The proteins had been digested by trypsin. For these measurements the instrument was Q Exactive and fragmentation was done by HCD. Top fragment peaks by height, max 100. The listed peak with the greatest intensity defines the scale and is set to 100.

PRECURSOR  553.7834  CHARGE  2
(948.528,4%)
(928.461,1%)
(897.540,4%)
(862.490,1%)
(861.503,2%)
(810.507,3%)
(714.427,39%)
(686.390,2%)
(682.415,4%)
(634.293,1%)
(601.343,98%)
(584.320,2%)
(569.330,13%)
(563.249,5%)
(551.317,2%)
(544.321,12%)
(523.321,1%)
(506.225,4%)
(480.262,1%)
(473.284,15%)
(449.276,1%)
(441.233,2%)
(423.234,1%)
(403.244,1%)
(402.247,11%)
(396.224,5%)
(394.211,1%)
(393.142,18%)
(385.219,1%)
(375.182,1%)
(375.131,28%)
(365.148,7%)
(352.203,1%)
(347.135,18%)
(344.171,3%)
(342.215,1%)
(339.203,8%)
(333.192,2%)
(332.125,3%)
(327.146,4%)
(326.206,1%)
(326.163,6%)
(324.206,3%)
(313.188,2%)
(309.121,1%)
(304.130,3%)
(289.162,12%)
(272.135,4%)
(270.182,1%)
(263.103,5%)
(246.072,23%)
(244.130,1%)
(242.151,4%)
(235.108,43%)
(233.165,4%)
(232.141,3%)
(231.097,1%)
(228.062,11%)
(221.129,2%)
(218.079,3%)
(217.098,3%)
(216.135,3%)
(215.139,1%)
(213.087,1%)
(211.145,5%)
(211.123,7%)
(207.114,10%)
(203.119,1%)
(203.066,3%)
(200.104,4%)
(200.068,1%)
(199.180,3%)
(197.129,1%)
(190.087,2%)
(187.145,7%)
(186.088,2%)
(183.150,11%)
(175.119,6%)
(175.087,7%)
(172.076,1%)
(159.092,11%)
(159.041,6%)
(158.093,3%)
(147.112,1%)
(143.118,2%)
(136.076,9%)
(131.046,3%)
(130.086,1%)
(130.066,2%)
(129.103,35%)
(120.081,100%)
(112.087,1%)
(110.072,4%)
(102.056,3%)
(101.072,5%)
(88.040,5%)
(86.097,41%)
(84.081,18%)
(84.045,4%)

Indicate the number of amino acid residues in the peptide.
A total of 11 residues.

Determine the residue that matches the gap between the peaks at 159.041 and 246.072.
The separation is 87.031, consistent with serine (S) at residue mass 87.032.

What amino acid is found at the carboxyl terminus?
Arginine, written R.

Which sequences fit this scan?
[Carbamyl]-DSFLGAALGGR (85%)

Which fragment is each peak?
120.081 immonium F, 601.343 y7, 235.108 internal-SF, 86.097 immonium L/I, 714.427 y8, 375.131 b3-H2O, 246.072 b2, 393.142 b3, 473.284 y5, 544.321 y6, 289.162 y3, 228.062 b2-H2O, 402.247 y4, 207.114 internal-SF-CO, 365.148 a3, 159.041 b1, 175.119 y1, 563.249 b5, 88.040 immonium D, 506.225 b4, 272.135 y3-NH3, 200.104 internal-GAA, 948.528 y10, 242.151 internal-LGA, 131.046 a1, 217.098 internal-SF-H2O, 158.093 y1-NH3, 232.141 y2, 218.079 a2, 861.503 y9, 584.320 y7-NH3, 313.188 internal-LGAA, 385.219 y4-NH3, 112.087 immonium R-NH3

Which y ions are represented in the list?
y1, y2, y3, y4, y5, y6, y7, y8, y9 and y10.

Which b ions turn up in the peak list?
b1, b2, b3, b4 and b5.

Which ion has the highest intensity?
At m/z 120.081: immonium F, corresponding to the immonium ion of phenylalanine.